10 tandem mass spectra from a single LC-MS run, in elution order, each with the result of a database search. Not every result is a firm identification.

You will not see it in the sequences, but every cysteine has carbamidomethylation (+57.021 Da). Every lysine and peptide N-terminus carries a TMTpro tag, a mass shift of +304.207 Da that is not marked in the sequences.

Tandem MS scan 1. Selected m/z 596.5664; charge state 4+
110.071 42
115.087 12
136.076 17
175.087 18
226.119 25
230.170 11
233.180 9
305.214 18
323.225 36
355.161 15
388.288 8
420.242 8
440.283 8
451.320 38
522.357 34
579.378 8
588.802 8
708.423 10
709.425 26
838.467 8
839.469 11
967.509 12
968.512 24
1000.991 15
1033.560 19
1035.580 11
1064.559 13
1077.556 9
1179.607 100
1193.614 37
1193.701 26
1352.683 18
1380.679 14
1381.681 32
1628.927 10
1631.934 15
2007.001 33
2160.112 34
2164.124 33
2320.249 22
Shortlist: not identified
Neutral mass: 2382.236 Da

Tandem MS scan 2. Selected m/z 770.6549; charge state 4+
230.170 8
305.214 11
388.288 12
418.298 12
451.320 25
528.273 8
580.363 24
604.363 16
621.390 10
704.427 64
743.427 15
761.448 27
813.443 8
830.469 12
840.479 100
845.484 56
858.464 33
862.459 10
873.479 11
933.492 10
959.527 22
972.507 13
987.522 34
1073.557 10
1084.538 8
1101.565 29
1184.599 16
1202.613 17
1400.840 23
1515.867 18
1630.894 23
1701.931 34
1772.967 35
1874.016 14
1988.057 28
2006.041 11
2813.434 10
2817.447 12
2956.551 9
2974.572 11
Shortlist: none found
Neutral mass: 3078.590 Da

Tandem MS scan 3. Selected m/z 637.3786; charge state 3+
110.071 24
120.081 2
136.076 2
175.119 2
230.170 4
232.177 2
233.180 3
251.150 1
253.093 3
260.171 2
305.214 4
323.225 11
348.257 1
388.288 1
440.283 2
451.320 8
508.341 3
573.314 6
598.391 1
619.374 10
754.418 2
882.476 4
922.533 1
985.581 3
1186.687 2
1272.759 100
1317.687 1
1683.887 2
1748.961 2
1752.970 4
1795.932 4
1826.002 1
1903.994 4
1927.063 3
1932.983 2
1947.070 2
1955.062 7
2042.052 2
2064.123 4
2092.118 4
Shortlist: unknown
Neutral mass: 1909.114 Da

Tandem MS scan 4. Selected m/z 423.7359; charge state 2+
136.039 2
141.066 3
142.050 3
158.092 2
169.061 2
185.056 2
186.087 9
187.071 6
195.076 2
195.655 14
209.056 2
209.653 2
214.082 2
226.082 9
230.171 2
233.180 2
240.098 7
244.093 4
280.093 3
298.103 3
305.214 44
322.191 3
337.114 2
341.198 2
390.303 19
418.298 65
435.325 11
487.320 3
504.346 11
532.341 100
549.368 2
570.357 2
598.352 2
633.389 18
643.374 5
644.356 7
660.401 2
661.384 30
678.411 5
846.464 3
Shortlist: none found
Neutral mass: 845.457 Da

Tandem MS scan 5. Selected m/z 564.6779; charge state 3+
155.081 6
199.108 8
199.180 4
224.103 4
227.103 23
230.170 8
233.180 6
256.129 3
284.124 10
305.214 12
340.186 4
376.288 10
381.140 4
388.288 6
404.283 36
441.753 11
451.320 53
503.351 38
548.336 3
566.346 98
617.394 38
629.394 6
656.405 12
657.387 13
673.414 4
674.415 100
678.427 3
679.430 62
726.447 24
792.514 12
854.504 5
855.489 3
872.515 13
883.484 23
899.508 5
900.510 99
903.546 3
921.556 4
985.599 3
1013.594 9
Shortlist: unassigned
Neutral mass: 1691.012 Da

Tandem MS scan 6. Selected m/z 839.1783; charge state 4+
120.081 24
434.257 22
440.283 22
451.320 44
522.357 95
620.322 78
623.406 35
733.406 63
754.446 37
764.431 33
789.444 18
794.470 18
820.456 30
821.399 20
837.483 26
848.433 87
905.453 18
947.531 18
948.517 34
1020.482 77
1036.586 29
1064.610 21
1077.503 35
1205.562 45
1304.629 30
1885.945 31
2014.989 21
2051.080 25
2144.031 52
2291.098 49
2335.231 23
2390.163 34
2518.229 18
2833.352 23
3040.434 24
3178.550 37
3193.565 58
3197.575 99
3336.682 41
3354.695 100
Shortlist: no peptide assigned
Neutral mass: 3352.684 Da

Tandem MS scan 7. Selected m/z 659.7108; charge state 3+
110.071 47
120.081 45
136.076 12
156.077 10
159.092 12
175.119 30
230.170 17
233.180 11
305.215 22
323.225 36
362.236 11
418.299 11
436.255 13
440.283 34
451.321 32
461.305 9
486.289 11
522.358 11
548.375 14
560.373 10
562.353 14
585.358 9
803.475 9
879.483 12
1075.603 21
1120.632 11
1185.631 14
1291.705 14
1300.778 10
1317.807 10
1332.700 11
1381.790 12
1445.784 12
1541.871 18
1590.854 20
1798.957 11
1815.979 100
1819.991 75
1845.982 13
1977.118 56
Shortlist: none found
Neutral mass: 1976.111 Da

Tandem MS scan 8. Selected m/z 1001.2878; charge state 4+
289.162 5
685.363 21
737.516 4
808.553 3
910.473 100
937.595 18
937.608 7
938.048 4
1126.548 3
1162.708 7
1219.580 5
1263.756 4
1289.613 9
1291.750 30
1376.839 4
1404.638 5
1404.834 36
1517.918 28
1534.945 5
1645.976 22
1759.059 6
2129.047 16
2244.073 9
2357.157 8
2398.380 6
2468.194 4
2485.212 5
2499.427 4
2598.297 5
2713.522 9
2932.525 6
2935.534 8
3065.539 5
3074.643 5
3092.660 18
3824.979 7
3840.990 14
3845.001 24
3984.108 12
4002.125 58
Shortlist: no peptide assigned
Neutral mass: 4001.122 Da

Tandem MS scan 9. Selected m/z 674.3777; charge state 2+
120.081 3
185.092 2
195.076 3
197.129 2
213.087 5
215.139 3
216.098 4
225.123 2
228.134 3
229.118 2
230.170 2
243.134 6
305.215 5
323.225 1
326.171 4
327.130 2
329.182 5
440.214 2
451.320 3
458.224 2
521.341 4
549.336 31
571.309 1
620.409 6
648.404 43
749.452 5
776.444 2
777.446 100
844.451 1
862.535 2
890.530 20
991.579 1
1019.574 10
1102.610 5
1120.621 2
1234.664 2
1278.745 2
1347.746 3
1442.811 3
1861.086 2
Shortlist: not identified
Neutral mass: 1346.741 Da

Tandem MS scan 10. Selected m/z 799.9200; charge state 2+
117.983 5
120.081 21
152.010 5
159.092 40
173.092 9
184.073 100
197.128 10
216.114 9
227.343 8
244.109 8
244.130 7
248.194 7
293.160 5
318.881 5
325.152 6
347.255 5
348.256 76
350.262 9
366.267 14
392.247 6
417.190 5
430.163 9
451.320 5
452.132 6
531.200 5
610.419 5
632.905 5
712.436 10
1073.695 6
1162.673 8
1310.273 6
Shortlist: unidentified
Neutral mass: 1597.825 Da

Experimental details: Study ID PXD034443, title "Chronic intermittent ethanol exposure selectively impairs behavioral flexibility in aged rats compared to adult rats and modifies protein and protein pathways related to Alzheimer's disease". This one is from Rattus norvegicus. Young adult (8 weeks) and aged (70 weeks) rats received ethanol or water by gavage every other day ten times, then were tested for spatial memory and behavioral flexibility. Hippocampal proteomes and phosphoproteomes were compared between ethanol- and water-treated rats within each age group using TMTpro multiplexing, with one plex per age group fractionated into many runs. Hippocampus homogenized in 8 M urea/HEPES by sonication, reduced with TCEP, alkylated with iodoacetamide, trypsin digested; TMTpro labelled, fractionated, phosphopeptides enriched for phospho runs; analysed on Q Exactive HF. Sample conditions: material: hippocampus; time: aged (70 weeks old at start); tmt mix: ethanol gavage and water gavage rats; fraction: 3. Proteins were subjected to digestion with trypsin. Run on Q Exactive HF.